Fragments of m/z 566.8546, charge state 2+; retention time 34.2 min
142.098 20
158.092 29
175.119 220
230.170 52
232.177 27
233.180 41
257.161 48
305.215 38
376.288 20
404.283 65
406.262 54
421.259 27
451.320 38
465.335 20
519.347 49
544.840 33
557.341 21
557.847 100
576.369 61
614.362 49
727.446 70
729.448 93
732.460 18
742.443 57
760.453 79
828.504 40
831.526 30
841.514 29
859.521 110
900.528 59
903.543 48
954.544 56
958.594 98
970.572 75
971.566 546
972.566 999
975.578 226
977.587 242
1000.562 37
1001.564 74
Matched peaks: {"175.119": "y1 +R", "557.341": "y5", "614.362": "y6 +G", "727.446": "y7 +L", "406.262": "b1 +[+304.2071]-T", "519.347": "b2 +L", "576.369": "b3 +G", "760.453": "b5 +PS", "859.521": "b6 +V", "958.594": "b7 +V", "158.092": "y1-NH3", "257.161": "y2-NH3", "742.443": "b5-H2O", "841.514": "b6-H2O", "732.460": "a5", "831.526": "a6", "557.847": "parent-H2O 2+", "305.215": "cleaved tag"}
Rank 1: [+304.2071]-TLGPSVVR
Certainty: high
Mods: a TMTpro tag on the N-terminus
Elemental formula: C44[13C]7H90N12[15N]2O14
Calculated mass: 1131.6936 Da
Explained intensity: 29%
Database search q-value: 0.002
From protein: HEAT repeat-containing protein 5B (Heatr5b, Q8C547)
Residues: 564-571
Organism: Mus musculus

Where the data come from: organism=Mus musculus. Experimental condition: extract: streptavidin-enriched biotinylated proteins; fraction: fraction 8. Digest: trypsin. The experiment used HCD for fragmentation.